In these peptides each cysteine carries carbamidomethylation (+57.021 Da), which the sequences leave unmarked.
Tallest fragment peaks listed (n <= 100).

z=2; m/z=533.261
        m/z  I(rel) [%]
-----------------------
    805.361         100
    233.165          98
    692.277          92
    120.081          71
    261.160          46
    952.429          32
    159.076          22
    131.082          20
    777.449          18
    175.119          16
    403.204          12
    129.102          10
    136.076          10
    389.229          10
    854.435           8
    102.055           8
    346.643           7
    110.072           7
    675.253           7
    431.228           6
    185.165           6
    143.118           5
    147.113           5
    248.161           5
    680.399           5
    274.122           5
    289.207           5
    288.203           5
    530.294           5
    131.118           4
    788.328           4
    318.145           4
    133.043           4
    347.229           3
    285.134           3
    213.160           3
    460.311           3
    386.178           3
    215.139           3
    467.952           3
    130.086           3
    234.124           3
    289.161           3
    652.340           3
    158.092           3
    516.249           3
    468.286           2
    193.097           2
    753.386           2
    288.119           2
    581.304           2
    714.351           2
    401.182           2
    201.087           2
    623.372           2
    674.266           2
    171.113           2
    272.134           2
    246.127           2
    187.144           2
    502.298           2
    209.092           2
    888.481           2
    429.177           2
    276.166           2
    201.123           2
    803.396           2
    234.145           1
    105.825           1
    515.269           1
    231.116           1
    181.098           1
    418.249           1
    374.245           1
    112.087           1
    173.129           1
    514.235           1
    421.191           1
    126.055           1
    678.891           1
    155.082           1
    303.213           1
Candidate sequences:
1) IFICENNR	99%
Modifications: only the fixed ones
Calculated mass: 1064.5073 Da
Intensity explained: 68%
Observed mass: 1064.507 Da
Specificity: one end was not made by the enzyme
Stretches of unproven order: C4-E5
Fragment matches: 805.361 y6, 233.165 a2, 692.277 y5, 120.081 imm F, 261.160 b2, 952.429 y7, 175.119 y1, 403.204 y3, 102.055 imm E, 346.643 y5^2, 675.253 y5-NH3, 274.122 internal-IC, 788.328 y6-NH3, 133.043 imm C(cam), 386.178 y3-NH3, 289.161 y2, 158.092 y1-NH3, 674.266 y5-H2O, 272.134 y2-NH3, 246.127 internal-IC-CO, 374.245 b3, 112.087 imm R-NH3, 514.235 y4-H2O, 421.191 internal-FIC

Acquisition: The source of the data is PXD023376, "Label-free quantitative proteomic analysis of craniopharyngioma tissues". The sample derives from Homo sapiens. Sample conditions: material: tumor tissue; clinical group: adamantinomatous craniopharyngioma. Cleaved with trypsin. Peptides were fragmented with HCD and the spectra were recorded on Q Exactive Plus.